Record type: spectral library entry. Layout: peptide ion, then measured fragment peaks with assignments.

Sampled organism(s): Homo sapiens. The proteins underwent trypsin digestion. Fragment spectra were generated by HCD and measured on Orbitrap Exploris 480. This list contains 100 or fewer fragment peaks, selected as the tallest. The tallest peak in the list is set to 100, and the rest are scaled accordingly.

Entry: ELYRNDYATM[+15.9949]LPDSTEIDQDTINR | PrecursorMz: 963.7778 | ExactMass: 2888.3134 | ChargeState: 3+
Peak m/z	RelativeIntensity	ion
126.055	5
129.102	5
132.253	4
133.179	4
136.056	4
136.076	16	Y immonium
138.055	23
157.602	4
167.077	6
167.082	6
167.189	5
168.065	10
175.119	15	y1
186.076	8
204.087	18
213.087	17	int. PD
215.139	13	a2
227.291	50
227.299	100
231.080	14	int. TM[+15.9949]-H2O
231.097	5	int. TE
233.132	11	int. M[+15.9949]L-CO
243.134	6	b2
249.090	13	int. TM[+15.9949]
261.127	4	int. M[+15.9949]L
274.092	6
282.109	5	int. PDS-H2O
289.162	18	y2
300.119	16	int. PDS
326.171	7	int. LPD
365.145	5
366.139	5
383.156	8
402.246	7	y3
477.720	5	b7 2+
494.187	6
503.294	22	y4
512.199	5
513.239	5	b8 2+
530.209	14	int. PDSTE
537.238	5
545.750	7
554.756	46	b9-H2O 2+
563.761	21	b9 2+
579.258	6
582.277	10
605.280	7
618.321	15	y5
619.269	13
628.274	49	b10-H2O 2+
637.279	31	b10 2+
643.293	9	int. PDSTEI
658.354	4
684.816	8	b11-H2O 2+
693.821	7	b11 2+
724.933	4
725.539	5
729.351	4	y6-NH3
734.340	10
743.344	10	y13-H2O 2+
743.843	21	y13-NH3 2+
746.378	16	y6
752.349	81	y13 2+
758.319	6
773.357	9	b6-H2O
791.367	19	b6
799.887	4	y14-H2O 2+
808.892	20	y14 2+
810.656	5
844.384	4	y7-NH3
859.873	4
861.406	72	y7
878.642	4
924.194	4
931.113	4
936.120	4
936.428	5	b7-H2O
942.442	4	parent-CH4SO 3+
942.782	8	parent-CH4SO 3+ iso1
943.600	5
954.429	23	b7
958.926	4
960.221	4
974.490	57	y8
997.469	6	a8
1001.408	6
1007.459	10	b8-H2O
1019.930	4
1021.442	5
1025.468	51	b8
1056.445	5
1068.200	4
1072.480	4	b18 2+
1087.506	5
1090.233	4
1091.201	5
1103.531	40	y9
1108.507	14	b9-H2O
1126.515	23	b9
1171.592	6
Match confidence: 0.99